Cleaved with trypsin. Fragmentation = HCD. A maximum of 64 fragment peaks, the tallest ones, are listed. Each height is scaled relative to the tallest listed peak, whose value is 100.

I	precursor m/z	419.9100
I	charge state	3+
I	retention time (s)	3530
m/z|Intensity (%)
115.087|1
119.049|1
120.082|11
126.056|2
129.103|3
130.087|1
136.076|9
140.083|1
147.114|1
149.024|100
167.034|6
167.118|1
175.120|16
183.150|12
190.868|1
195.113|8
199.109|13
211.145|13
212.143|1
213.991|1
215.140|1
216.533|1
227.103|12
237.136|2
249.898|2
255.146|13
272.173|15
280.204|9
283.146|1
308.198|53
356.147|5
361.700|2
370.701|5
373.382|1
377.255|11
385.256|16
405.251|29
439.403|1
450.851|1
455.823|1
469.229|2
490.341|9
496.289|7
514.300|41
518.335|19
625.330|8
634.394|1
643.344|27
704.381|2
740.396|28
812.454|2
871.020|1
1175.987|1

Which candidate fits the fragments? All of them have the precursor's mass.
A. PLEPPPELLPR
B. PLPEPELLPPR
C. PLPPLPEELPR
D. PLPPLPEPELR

Best fit: C
Matched ions (b and y): 4 for A, 4 for B, 11 for C and 9 for D.

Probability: 0.90
Assigned peaks: 167.12 PP-CO internal; 175.12 y1; 183.15 a2; 195.11 PP internal; 199.11 PE-CO internal; 211.15 b2; 227.10 PE internal; 255.15 y2-NH3; 272.17 y2; 280.20 a3; 308.20 b3; 356.15 PEE internal; 361.70 y6-H2O²⁺; 370.70 y6²⁺; 377.26 a4; 385.26 y3; 405.25 b4; 469.23 LPEE internal; 490.34 a5; 496.29 y4-H2O; 514.30 y4; 518.34 b5; 625.33 y5-H2O; 643.34 y5; 740.40 y6